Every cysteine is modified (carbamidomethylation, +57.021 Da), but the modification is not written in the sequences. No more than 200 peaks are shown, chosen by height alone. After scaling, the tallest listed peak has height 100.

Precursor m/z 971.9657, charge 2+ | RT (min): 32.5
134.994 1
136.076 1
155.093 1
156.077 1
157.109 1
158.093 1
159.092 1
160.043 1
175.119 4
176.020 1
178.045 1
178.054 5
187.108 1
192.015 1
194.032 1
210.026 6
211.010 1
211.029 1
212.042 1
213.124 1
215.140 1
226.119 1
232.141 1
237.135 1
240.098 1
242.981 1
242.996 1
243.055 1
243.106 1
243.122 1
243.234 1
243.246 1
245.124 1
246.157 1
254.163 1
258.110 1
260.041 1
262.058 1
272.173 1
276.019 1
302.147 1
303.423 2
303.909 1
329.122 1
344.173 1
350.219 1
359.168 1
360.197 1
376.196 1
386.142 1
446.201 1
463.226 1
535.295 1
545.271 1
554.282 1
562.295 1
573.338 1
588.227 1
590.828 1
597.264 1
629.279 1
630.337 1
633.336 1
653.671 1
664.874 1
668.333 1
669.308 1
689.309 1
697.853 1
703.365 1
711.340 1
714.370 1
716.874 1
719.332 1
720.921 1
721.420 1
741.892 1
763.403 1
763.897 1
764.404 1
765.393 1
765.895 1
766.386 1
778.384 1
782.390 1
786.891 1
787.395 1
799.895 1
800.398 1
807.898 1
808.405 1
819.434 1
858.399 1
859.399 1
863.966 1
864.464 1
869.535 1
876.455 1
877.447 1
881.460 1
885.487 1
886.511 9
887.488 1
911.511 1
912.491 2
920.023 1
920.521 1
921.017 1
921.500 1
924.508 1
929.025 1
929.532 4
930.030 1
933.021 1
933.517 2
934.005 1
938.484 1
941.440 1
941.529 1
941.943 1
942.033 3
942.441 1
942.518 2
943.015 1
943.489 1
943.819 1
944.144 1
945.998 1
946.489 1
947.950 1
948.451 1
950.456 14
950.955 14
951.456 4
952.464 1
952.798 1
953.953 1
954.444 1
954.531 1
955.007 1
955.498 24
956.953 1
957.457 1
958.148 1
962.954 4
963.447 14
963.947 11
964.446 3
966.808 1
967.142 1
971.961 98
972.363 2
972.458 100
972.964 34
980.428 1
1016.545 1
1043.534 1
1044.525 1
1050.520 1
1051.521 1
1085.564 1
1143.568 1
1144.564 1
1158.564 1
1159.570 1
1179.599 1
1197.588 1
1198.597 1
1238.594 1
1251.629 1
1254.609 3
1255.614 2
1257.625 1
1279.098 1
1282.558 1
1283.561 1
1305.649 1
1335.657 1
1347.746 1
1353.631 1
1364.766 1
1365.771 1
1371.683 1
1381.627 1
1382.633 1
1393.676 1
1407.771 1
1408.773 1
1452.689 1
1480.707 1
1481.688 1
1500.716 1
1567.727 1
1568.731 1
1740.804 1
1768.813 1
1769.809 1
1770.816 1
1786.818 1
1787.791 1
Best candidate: (carb)-GGGGGGFRGFSSGSAVVSGGSR (likely, 80%)
Marked peaks:
175.12  y1
376.20  y4
463.23  y5
562.30  y6
819.43  y9
876.46  y10
1050.52  y12
1197.59  y13
1254.61  y14
807.90  y17++
329.12  b5
386.14  b6
689.31  b8
980.43  b11
1282.56  b15
1381.63  b16
1480.71  b17
1567.73  b18
1768.81  b21
157.11  y1-H2O
158.09  y1-NH3
245.12  y2-NH3
302.15  y3-NH3
359.17  y4-NH3
446.20  y5-NH3
545.27  y6-NH3
1393.68  y15-NH3
597.26  b14-H2O++
1353.63  a16
1740.80  a21
962.95  prec-H2O++
963.45  prec-NH3++
971.96  prec++
963.95  prec-NH3++ 13C
964.45  prec-NH3++ 13C2
972.46  prec++ 13C
972.96  prec++ 13C2
1051.52  y12 13C
1198.60  y13 13C
1255.61  y14 13C
1283.56  b15 13C
1382.63  b16 13C
1568.73  b18 13C
1769.81  b21 13C
1770.82  b21 13C2

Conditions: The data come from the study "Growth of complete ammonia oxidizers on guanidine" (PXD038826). This one is from Candidatus Nitrospira inopinata. The sample was digested using trypsin. Fragment spectra were generated by HCD and measured on Q Exactive HF.